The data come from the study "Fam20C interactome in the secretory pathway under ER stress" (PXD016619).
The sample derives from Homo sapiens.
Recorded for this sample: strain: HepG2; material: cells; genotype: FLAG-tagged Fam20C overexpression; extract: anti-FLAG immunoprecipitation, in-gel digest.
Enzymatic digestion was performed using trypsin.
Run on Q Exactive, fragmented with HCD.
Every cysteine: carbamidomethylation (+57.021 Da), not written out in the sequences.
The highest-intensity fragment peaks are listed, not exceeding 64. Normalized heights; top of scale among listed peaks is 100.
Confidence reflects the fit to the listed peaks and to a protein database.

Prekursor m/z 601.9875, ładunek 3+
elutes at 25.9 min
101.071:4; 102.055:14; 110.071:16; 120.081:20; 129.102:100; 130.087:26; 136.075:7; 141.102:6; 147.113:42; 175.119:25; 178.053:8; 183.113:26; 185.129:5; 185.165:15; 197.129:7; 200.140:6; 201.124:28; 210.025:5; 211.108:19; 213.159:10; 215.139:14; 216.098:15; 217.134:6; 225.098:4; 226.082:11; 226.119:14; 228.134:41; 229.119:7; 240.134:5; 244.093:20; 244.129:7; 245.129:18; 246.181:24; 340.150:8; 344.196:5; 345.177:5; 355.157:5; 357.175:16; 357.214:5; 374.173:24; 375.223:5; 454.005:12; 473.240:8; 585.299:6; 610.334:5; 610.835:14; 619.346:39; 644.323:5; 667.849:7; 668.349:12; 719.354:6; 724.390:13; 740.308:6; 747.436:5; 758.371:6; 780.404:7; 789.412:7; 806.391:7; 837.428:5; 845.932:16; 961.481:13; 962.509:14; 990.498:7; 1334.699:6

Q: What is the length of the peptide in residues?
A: 15 residues in total.

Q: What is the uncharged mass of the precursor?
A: The value is 1802.941 Da, the product of (m/z − 1.00728) and 3.

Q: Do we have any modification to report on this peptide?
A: No.

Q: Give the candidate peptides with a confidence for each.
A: {"LNEIDKESQKPFEVK": "99%"}

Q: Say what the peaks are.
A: 147.113 is y1, 246.181 is y2, 375.223 is y3, 619.346 is y5, 747.436 is y6, 610.334 is y10++, 1334.699 is y11, 667.849 is y11++, 724.390 is y12++, 845.932 is y14++, 228.134 is b2, 357.175 is b3, 129.102 is y1-H2O, 130.087 is y1-NH3, 357.214 is y3-H2O, 780.404 is y13-NH3++, 837.428 is y14-NH3++, 211.108 is b2-NH3, 340.150 is b3-NH3, 200.140 is a2, 345.177 is internal KES, 374.173 is internal PFE, 473.240 is internal PFEV, 101.071 is imm. Q, 102.055 is imm. E, 120.081 is imm. F

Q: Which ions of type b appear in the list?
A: b2 and b3.

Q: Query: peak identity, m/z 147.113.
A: That peak, m/z 147.113, is y1: the last residue (K), charge 1+.

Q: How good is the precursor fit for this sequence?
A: The expected m/z is 601.9878, making the error -0.4 ppm.

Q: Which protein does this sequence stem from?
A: Isoform 2 of NADH dehydrogenase [ubiquinone] flavoprotein 3, mitochondrial (NDUFV3, P56181-2), residues 274 to 288.